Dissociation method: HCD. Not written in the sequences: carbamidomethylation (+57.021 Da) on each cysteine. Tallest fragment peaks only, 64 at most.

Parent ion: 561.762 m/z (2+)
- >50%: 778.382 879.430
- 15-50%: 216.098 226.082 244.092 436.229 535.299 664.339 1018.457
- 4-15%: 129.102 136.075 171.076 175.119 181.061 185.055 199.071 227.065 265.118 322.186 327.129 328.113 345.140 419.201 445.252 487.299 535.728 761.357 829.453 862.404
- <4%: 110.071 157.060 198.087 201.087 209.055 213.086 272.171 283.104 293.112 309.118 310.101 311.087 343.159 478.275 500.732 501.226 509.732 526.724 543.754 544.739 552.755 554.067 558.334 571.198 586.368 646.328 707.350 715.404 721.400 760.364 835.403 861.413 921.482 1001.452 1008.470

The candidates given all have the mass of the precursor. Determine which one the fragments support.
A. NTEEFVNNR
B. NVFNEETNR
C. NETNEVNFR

Candidate C. Matches (b and y ions) = 5 for A, 2 for B and 10 for C.

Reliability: 99%
Peak assignments: 879.430 is y7; 778.382 is y6; 216.098 is a2; 244.092 is b2; 535.299 is y4; 436.229 is y3; 664.339 is y5; 226.082 is b2-H2O; 175.119 is y1; 322.186 is y2; 345.140 is b3; 862.404 is y7-NH3; 761.357 is y6-NH3; 327.129 is b3-H2O; 328.113 is b3-NH3; 419.201 is y3-NH3; 227.065 is b2-NH3; 552.755 is prec-H2O++; 646.328 is y5-H2O; 861.413 is y7-H2O; 1008.470 is y8; 571.198 is b5-NH3; 343.159 is internal NEV